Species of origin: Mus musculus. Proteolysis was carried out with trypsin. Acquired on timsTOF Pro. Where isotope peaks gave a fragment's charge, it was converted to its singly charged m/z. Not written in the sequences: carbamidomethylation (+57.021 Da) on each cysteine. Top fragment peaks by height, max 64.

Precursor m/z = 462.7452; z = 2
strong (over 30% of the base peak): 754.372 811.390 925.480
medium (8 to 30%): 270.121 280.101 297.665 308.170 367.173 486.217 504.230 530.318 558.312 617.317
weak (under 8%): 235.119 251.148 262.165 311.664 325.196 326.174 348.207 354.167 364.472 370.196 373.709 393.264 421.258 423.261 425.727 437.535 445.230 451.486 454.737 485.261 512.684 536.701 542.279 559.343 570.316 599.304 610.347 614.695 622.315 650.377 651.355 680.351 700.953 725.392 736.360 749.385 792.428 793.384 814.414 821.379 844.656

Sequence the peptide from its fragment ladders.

Precursor: m/z 462.7452; charge: 2+; neutral mass: 923.476 Da.

y series, read from the C-terminus, beginning at water plus a proton (19.018):
y ion 270.121: +251.103 = a gap that may be H + N (this step gives no order)
y ion 367.173: +97.052 = P
y ion 504.230: +137.057 = H
y ion 617.317: +113.087 = L/I
y ion 754.372: +137.055 = H
y ion 811.390: +57.018 = G
Final y -> MH+: 113.09 = L/I

From a start of one proton (1.007), the b ions read from the N-terminal end:
b ion 308.170: +307.163 = unidentified residues
b ion 421.258: +113.088 = L/I
b ion 558.312: +137.054 = H
b ion 792.428: +234.116 = a gap that may be A + Y, or F + S, or H + P (this step gives no order)
From: last b ion; to: whole peptide (MH+ - H2O); difference: 114.04 = possibly N, or G + G

Given the precursor mass, the b ion at 792.428 and the y ion at 270.121 break bonds that are 137.06 apart: H

Together the steps give LGHLHPH[114.04 Da], with each open stretch written as its mass. Read L as L or I.

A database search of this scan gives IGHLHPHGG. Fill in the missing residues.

The gap of 114.04 is GG, calculated 114.043.
Its calculated mass is 923.473 Da, and the precursor gives 923.476.

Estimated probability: 0.99
Ion assignments: {"235.119": "internal-HP", "251.148": "internal-HL", "270.121": "y3+", "308.170": "b3+", "367.173": "y4+", "421.258": "b4+", "445.230": "internal-GHLH", "485.261": "internal-HLHP", "504.230": "y5+", "530.318": "a5+", "558.312": "b5+", "617.317": "y6+", "754.372": "y7+", "792.428": "b7+", "811.390": "y8+"}